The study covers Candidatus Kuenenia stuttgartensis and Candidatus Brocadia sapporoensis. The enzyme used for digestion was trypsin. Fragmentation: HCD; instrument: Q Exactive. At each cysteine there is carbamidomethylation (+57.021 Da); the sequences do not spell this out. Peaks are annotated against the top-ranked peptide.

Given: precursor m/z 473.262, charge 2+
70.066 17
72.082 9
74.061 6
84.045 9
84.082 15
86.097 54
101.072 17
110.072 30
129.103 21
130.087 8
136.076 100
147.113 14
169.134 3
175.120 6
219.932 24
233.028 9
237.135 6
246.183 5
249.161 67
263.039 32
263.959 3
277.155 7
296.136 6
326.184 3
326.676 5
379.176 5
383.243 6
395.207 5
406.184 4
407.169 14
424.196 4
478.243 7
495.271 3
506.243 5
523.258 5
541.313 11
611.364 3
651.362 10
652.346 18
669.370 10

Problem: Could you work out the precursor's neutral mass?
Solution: 944.509 Da, i.e. (m/z − 1.00728) × 2.

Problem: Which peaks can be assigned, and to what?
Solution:
136.076	Imm-Y
249.161	a2
86.097	Imm-L/I
110.072	Imm-H
129.103	y1-H2O
652.346	y6-NH3
101.072	Imm-Q
84.082	Imm-K-NH3
147.113	y1
541.313	y5
651.362	y6-H2O
669.370	y6
72.082	Imm-V
84.045	Imm-Q-NH3
130.087	y1-NH3
277.155	b2
237.135	HV internal
383.243	y3
74.061	Imm-T
296.136	GTH internal
326.676	y6-NH3^2+
395.207	GTHV internal
246.183	y2
424.196	QGTH internal
326.184	y6-H2O^2+

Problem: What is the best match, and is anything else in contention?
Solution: YIQGTHVK (99%)

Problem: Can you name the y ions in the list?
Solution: y1, y2, y3, y5 and y6.

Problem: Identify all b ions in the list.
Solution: b2.

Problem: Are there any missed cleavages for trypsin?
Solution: Zero.

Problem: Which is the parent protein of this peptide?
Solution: Hydrazine synthase subunit beta (kuste2859, Q1Q0T4, Kuenenia stuttgartiensis), residues 36 to 43 (other genes whose proteins hold it: 2).